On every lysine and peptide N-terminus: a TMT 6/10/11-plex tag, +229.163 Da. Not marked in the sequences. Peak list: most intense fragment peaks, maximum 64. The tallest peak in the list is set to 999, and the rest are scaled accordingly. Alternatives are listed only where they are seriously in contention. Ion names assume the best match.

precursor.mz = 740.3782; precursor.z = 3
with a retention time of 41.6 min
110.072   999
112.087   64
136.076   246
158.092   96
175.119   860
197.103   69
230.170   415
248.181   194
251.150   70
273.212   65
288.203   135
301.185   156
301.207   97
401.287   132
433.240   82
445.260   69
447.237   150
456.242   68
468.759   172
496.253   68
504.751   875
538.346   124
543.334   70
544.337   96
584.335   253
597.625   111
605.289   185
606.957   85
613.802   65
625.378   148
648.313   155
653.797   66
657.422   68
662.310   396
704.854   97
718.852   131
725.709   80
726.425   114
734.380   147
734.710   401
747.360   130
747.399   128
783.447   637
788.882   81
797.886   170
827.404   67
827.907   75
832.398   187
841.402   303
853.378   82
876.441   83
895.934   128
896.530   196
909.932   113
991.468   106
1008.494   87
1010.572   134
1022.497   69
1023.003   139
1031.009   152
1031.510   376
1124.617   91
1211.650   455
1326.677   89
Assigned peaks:
110.072	H immonium
504.751	b7^2+
175.119	y1
783.447	y7
1211.650	y11
230.170	cleaved tag
734.710	precursor-NH3^3+
662.310	b10^2+
841.402	b14^2+
584.335	b4-NH3
136.076	Y immonium
896.530	y8
832.398	b14-H2O^2+
605.289	b9^2+
797.886	b13^2+
301.185	b4^2+
447.237	b6^2+
625.378	y5
734.380	precursor-H2O^3+
288.203	y2
1010.572	y9
401.287	y3
718.852	b11^2+
747.360	b12^2+
747.399	b5-NH3
538.346	y4
726.425	y6
909.932	b15^2+
991.468	b7-NH3
301.207	b1
158.092	y1-NH3
1124.617	y10
1326.677	y12
1008.494	b7
876.441	b6-NH3
788.882	b13-H2O^2+
251.150	int(HL)
445.260	b3
653.797	b10-NH3^2+
273.212	a1
112.087	R-NH3 immonium
Candidates:
#1 AGSRYEDSNNLGTSHLLR, probability 0.99
Elemental formula: C90[13C]4H152N29[15N]O32; Mass error: -7.5 ppm; Share of listed intensity explained: 79%; Cleavages seen: 15 of 17; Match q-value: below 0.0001; Observed mass: 2218.113 Da; Order not fixed by the main ion series: G2-S3, Y5-E6

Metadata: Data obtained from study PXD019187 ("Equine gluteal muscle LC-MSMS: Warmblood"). The biological source of the sample is Equus caballus. Experimental condition: strain: Warmblood; material: gluteus medius muscle; mixed groups: myofibrillar myopathy and control horses in one TMT10 set; extract: RIPA buffer protein extract, tryptic peptides. Digestion: trypsin. Spectrometer: Q Exactive HF.